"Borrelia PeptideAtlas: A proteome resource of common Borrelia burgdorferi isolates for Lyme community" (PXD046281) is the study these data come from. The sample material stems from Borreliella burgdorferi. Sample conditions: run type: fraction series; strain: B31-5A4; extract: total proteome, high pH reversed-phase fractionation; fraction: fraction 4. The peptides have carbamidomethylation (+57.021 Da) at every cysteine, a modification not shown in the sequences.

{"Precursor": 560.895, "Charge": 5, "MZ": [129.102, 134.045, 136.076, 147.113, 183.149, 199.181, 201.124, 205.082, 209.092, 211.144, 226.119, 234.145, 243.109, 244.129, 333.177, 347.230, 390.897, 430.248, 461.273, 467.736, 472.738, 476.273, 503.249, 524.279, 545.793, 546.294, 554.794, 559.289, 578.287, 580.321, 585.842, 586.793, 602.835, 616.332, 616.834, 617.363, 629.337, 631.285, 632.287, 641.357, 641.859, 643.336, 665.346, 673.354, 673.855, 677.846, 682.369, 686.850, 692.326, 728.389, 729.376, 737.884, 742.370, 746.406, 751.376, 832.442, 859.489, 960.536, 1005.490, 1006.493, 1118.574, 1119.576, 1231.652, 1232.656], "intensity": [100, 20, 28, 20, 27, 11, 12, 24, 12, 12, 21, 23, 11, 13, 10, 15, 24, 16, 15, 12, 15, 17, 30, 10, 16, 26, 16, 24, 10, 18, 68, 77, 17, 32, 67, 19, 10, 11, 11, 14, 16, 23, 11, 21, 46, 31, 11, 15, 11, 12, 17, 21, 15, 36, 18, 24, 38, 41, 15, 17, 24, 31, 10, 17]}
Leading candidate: KPLFSSHM[+15.9949]LDLSEEPIKENIEISK (secure, 99%)
Intensity explained: 38%
Neutral mass: 2799.439 Da
Ions assigned:
129.102 → y1-H2O
147.113 → y1
234.145 → y2
347.230 → y3
390.897 → y10+++
472.738 → b8++
476.273 → y4
585.842 → y10++
586.793 → b10++
641.357 → y11-H2O++
641.859 → y11-H2O++ isotope
643.336 → b11++
677.846 → b12-H2O++
686.850 → b12++
742.370 → b13-H2O++
751.376 → b13++
832.442 → y7
960.536 → y8